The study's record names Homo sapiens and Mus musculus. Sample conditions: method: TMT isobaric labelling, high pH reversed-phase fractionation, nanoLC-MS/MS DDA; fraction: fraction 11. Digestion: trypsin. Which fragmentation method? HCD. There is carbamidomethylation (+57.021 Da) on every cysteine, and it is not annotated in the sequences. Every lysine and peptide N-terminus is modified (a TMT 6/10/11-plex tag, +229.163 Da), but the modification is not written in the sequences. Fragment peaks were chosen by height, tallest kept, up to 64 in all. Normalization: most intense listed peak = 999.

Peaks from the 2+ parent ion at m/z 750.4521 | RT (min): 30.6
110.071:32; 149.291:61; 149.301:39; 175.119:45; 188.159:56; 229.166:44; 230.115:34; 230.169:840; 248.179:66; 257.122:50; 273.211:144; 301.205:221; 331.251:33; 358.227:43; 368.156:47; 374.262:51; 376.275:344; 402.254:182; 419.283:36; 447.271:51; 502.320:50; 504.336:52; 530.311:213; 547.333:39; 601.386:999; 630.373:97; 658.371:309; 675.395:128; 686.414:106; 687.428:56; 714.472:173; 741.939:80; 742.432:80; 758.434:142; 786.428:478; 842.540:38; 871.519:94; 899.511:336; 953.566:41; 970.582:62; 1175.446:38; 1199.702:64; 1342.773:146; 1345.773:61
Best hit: ATQQQLPQK - very strong, 99%
Modified residues: only the fixed ones; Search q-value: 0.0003; Termini: one end was not made by the enzyme; Residues whose order the peaks leave open: none
Fragment assignments: y1 +K (376.275), y2 +Q (504.336), y3 +P (601.386), y4 +L (714.472), y5 +Q (842.540), y6 +Q (970.582), y8 +TQ (1199.702), b1 +A (301.205), b2 +T (402.254), b3 +Q (530.311), b4 +Q (658.371), b5 +Q (786.428), b6 +L (899.511), y6-NH3 (953.566), a1 (273.211), a2 (374.262), a3 (502.320), a4 (630.373), a5 (758.434), a6 (871.519), prec-NH3^2 (741.939), internal-TQ (230.115), internal-QQ (257.122), intact tag (230.169)